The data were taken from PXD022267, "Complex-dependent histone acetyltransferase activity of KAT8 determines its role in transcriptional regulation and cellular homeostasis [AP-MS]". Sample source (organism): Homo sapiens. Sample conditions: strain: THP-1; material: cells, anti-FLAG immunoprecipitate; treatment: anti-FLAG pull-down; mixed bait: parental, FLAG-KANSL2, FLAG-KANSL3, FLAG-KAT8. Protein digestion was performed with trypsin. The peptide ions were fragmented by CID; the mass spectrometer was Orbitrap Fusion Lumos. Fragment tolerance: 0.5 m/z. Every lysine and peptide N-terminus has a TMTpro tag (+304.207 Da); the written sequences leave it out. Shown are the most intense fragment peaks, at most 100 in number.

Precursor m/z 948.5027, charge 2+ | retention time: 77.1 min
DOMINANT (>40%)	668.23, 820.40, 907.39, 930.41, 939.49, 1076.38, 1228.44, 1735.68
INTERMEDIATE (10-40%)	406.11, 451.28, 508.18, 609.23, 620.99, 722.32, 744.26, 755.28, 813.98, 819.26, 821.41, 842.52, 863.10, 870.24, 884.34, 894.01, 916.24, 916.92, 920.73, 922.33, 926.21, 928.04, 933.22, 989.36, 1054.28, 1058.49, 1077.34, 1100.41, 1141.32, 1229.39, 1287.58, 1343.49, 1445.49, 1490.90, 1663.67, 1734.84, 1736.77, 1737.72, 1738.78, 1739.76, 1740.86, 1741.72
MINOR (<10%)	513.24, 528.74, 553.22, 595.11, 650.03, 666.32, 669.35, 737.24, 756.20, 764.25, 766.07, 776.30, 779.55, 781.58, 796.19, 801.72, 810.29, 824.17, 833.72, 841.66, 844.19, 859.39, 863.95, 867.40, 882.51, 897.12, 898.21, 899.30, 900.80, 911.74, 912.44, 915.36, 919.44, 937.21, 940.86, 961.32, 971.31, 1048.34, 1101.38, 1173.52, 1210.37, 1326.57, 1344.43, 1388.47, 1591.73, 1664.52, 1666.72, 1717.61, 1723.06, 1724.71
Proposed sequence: TFDSSFSPNTGK
Posterior probability: 99%
Lower-ranked matches: none
Mods: only the fixed ones
Theoretical neutral mass: 1894.9922 Da
Precursor error: -0.7 ppm
Explained intensity: 44%
Bond coverage: 10 of 11
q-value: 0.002
Precursor neutral mass: 1894.991 Da
Peptide ends: one end was not made by the enzyme
Annotated peaks:
b1: 406.11
y1: 451.28
y2: 508.18
b2: 553.22
y3: 609.23
b3: 668.23
b3 13C: 669.35
b4-H2O: 737.24
b4: 755.28
b4 13C: 756.20
y5: 820.40
y5 13C: 821.41
y6: 907.39
parent-H2O++: 939.49
a6: 961.32
b6-H2O: 971.31
b6: 989.36
a7: 1048.34
b7-H2O: 1058.49
b7: 1076.38
b7 13C: 1077.34
b8: 1173.52
y9: 1228.44
y9 13C: 1229.39
b9: 1287.58
y10-NH3: 1326.57
y10: 1343.49
y10 13C: 1344.43
b10: 1388.47
b11: 1445.49